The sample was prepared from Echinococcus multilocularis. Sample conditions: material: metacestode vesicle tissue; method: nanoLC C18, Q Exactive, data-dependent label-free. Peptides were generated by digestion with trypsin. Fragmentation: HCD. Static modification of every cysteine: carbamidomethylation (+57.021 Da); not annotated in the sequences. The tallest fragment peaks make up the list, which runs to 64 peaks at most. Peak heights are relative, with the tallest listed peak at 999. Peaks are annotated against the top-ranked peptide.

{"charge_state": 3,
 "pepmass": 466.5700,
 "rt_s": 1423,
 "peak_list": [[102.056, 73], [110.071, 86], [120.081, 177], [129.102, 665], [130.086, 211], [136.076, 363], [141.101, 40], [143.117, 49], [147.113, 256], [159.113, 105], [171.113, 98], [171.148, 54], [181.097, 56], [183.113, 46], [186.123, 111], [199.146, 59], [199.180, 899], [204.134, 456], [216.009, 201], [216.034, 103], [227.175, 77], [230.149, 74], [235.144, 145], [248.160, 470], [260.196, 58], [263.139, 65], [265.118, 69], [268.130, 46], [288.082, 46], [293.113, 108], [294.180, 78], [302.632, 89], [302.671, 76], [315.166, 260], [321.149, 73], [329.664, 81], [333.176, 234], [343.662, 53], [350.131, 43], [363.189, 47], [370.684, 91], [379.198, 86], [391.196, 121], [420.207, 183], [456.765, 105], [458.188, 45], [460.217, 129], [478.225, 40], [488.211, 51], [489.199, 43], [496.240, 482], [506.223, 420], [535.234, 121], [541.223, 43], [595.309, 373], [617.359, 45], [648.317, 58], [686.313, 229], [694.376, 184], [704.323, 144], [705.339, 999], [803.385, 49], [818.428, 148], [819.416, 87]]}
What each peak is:
147.11 y1 +K
204.13 y2 +G
333.18 y3 +E
496.24 y4 +Y
595.31 y5 +V
694.38 y6 +V
391.20 b3 +KFD
506.22 b4 +D
704.32 b6 +PT
803.39 b7 +V
129.10 y1-H2O
130.09 y1-NH3
186.12 y2-H2O
315.17 y3-H2O
478.23 y4-H2O
488.21 b4-H2O
489.20 b4-NH3
686.31 b6-H2O
343.66 b6-H2O^2
102.06 immonium E
120.08 immonium F
136.08 immonium Y
Putative peptide: KFDDPTVVYEGK - 0.99
Modified residues: none
Chemical formula: C64H96N14O21
Precursor mass error: +0.5 ppm
Bonds covered: 8 of 11
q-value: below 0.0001
Source protein: Protein disulfide-isomerase (EmuJ_000094600, A0A087VY02)
Observed mass: 1396.688 Da
Order taken from the database: K1-D3, P5-T6
Likely interfering peptide: IIGLDGDTK, charge 2, m/z 466.26; its peaks: b2 227.18, y2 248.16, y3 363.19, y4 420.21, y5 535.23, y6 648.32, y7 705.34, y8 818.43